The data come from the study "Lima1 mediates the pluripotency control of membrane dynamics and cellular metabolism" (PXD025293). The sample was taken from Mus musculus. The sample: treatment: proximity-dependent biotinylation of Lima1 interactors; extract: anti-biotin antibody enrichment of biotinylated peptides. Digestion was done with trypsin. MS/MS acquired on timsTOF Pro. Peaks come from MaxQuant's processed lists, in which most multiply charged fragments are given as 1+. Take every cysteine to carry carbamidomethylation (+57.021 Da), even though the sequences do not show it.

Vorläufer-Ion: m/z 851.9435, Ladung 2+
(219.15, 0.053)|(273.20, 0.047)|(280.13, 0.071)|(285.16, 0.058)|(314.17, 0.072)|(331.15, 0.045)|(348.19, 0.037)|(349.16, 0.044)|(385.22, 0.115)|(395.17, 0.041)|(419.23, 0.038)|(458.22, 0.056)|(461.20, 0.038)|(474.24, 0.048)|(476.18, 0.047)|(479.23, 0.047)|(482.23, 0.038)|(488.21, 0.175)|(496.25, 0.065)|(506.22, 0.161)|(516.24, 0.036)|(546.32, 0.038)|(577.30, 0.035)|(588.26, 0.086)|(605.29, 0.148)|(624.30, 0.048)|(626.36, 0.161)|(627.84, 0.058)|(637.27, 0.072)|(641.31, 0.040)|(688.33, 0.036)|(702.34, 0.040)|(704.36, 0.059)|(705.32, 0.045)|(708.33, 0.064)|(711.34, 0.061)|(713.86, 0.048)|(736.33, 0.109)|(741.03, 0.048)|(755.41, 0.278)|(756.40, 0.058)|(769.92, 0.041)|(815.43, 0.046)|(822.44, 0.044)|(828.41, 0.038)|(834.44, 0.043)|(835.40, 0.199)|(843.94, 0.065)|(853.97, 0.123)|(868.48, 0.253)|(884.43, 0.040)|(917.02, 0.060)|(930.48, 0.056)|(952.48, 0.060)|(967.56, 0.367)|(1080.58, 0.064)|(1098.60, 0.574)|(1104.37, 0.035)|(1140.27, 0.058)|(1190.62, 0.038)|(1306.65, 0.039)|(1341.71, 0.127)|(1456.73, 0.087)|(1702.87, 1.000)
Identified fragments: 219.15 = a2; 385.22 = y3; 488.21 = b5-H2O; 496.25 = y4-NH3; 506.22 = b5; 577.30 = a6; 605.29 = b6; 626.36 = y5; 627.84 = y11++; 736.33 = b7; 755.41 = y6; 835.40 = b8; 868.48 = y7; 930.48 = b9-H2O; 967.56 = y8; 1080.58 = y9-H2O; 1098.60 = y9; 1190.62 = b11; 1341.71 = y12; 1456.73 = y13; 1702.87 = precursor
Peptide: VFDSGVMVIELQTHK
Confidence: 0.99
Modifications: none | Formula: C76H123N19O23S | Theoretical neutral mass: 1701.8760 Da | Backbone bonds with an ion: 11 of 14 | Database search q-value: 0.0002 | Protein: Vacuolar protein-sorting-associated protein 36 (Vps36, Q91XD6) | Species: Mus musculus | Neutral mass: 1701.872 Da